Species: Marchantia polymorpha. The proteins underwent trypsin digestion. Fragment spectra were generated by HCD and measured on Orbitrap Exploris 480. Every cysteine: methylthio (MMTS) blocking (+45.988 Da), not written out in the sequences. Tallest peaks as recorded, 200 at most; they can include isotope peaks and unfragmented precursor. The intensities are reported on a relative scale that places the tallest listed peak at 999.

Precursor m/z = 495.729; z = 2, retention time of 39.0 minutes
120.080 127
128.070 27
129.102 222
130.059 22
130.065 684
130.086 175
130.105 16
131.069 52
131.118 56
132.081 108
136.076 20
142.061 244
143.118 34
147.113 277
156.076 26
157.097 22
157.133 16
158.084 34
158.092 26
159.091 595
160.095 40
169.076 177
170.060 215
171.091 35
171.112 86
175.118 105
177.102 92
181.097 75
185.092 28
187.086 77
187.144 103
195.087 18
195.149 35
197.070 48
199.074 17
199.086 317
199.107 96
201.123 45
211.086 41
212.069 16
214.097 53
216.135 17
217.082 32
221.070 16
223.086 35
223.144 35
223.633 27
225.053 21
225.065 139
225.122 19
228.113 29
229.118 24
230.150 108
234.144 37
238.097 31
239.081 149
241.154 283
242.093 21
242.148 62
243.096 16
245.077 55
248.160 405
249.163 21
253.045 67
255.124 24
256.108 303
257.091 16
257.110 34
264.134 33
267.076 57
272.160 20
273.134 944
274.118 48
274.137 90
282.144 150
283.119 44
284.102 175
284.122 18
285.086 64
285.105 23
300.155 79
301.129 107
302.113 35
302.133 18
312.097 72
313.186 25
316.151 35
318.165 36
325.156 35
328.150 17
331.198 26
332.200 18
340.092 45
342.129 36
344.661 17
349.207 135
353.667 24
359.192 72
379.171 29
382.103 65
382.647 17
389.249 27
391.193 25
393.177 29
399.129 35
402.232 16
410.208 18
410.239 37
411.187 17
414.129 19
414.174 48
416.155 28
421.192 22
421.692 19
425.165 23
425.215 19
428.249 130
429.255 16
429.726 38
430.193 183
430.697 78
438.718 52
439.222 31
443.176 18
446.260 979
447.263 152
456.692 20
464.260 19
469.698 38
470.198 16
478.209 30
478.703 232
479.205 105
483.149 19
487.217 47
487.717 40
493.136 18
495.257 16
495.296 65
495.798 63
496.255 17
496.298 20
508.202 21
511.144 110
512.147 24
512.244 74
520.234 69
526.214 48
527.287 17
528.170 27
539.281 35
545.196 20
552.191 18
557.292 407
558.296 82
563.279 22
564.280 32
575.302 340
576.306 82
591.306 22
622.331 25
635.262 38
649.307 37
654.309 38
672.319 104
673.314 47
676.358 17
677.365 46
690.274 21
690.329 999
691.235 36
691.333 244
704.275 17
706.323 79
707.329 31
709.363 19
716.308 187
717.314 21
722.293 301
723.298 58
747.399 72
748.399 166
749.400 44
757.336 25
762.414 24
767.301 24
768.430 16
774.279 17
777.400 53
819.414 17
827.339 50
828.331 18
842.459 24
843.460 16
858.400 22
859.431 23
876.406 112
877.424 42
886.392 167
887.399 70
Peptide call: NWDEPTTK
Reliability: 99%
Share of listed intensity explained: 49%
Backbone bonds with an ion: 7 of 7
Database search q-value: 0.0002
From protein: Fructose-1,6-bisphosphatase, cytosolic (AXG93_4491s1030, A0A176WS00)
Organism: Marchantia polymorpha
Neutral mass: 989.443 Da
Assignments: 690.329 y6, 446.260 y4, 273.134 a2, 159.091 Imm-W, 557.292 y5-H2O, 248.160 y2, 575.302 y5, 147.113 y1, 691.333 y6 iso1, 129.102 y1-H2O, 430.193 y7-NH3++, 284.102 b2-NH3, 130.086 y1-NH3, 447.263 y4 iso1, 282.144 internal PTT-H2O, 349.207 y3, 428.249 y4-H2O, 876.406 y7, 230.150 y2-H2O, 301.129 b2, 672.319 y6-H2O, 199.107 internal PT, 274.137 a2 iso1, 171.112 internal PT-CO, 576.306 y5 iso1, 558.296 y5-H2O iso1, 300.155 internal PTT, 430.697 y7-NH3++ iso1, 181.097 internal PT-H2O, 245.077 internal DE, 274.118 internal WD-CO, 487.217 p-NH3++, 283.119 b2-H2O, 487.717 p-NH3++ iso1, 160.095 Imm-W iso1, 342.129 internal DEP, 302.113 internal WD, 399.129 b3-NH3, 217.082 internal DE-CO, 416.155 b3, 223.633 y4++, 528.170 b4-NH3, 331.198 y3-H2O, 285.105 b2-NH3 iso1, 858.400 y7-H2O, 249.163 y2 iso1, 545.196 b4, 443.176 internal DEPT, 284.122 b2-H2O iso1, 302.133 b2 iso1, 328.150 internal EPT, 429.255 y4-H2O iso1